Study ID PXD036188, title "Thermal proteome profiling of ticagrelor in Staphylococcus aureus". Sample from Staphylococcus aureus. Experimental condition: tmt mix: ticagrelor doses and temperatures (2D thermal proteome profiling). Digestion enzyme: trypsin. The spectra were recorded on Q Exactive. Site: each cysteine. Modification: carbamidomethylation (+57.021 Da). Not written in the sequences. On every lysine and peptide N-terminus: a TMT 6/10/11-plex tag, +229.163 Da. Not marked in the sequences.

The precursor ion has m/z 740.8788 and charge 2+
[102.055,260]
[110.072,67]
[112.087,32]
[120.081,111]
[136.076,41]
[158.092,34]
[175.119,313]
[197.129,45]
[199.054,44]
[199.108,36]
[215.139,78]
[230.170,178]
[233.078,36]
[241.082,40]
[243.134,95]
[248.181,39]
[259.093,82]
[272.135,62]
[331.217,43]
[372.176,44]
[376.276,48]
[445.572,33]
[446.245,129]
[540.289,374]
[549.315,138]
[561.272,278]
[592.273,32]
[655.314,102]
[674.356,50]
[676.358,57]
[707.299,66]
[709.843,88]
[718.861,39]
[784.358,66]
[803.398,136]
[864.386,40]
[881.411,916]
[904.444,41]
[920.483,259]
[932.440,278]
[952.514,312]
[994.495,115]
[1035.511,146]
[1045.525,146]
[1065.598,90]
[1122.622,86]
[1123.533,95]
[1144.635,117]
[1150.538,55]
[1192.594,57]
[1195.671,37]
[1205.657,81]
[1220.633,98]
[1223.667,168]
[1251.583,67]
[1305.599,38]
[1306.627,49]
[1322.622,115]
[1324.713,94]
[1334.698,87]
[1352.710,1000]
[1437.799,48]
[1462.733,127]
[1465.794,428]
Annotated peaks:
| m/z | ion |
|---|---|
| 175.119 | y1 |
| 932.440 | b6 |
| 561.272 | b3 |
| 102.055 | immonium E |
| 920.483 | y7 |
| 230.170 | tag ion |
| 1035.511 | y8 |
| 1045.525 | b7 |
| 549.315 | y4 |
| 803.398 | b5 |
| 446.245 | b2 |
| 120.081 | immonium F |
| 272.135 | y2-NH3 |
| 1192.594 | b8 |
| 1150.538 | y9 |
| 674.356 | b4 |
| 1306.627 | b9 |
| 372.176 | int. LEE |
| 331.217 | b1 |
| 904.444 | a6 |
| 158.092 | y1-NH3 |
| 112.087 | immonium R-NH3 |
Possible identities: {"TDDLEELFNR": 0.99}
Elemental formula: C61[13C]4H102N15[15N]O23; Precursor error: +1.5 ppm; Backbone bonds with an ion: 9 of 9; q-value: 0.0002; From protein: Putative phosphoesterase SAV1015 (SAV1015, Q99V77)